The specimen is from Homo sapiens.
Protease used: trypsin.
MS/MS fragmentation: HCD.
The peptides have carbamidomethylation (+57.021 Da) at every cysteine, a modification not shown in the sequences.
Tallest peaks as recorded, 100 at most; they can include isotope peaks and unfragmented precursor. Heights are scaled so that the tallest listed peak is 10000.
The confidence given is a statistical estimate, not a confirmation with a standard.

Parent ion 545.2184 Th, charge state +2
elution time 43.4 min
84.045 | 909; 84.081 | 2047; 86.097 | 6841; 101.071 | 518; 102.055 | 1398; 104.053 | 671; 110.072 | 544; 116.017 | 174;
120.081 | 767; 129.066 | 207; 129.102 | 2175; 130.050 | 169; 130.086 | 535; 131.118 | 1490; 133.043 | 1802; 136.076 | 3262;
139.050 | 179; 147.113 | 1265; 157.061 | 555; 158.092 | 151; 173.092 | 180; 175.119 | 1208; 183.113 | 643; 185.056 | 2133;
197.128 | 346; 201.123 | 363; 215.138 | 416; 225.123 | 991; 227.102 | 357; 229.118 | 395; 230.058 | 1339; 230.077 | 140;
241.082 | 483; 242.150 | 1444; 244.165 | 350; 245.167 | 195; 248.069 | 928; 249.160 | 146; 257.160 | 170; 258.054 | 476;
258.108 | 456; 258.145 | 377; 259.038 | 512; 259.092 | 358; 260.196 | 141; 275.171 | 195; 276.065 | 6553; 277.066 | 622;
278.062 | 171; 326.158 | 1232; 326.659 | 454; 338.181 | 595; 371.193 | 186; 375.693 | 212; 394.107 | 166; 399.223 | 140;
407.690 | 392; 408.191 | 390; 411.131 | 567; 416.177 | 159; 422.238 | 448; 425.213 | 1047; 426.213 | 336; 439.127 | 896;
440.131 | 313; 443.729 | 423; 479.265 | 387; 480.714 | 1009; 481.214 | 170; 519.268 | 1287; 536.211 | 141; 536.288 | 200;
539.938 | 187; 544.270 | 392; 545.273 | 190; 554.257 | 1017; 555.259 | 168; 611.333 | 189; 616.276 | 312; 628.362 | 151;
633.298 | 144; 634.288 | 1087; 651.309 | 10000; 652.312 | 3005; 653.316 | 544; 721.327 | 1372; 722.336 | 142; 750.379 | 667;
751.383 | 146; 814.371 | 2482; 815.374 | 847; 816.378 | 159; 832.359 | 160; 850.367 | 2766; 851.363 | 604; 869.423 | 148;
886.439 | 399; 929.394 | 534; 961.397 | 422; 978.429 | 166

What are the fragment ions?
84.045 imm E-18 | 102.055 imm E | 133.043 a1 | 136.076 imm Y | 158.092 y1-17 | 175.119 y1 | 227.102 internal-PE | 248.069 a2 | 258.054 b2-18 | 276.065 b2 | 277.066 b2 isotope | 326.158 y5^2+ | 326.659 y5^2+ isotope | 338.181 y2 | 407.690 y6^2+ | 408.191 y6^2+ isotope | 411.131 a3 | 425.213 y3 | 426.213 y3 isotope | 439.127 b3 | 440.131 b3 isotope | 536.211 prec-18^2+ | 554.257 y4 | 555.259 y4 isotope | 633.298 y5-18 | 634.288 y5-17 | 651.309 y5 | 652.312 y5 isotope | 653.316 y5 2nd isotope | 814.371 y6 | 815.374 y6 isotope | 816.378 y6 2nd isotope | 929.394 y7

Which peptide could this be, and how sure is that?
CDYPESYR (confidence 99%)

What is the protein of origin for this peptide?
Toll-like receptor 1 (TLR1, Q15399), residues 556 to 563; it is shared, with other genes numbering 1.

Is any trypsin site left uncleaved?
The peptide contains none.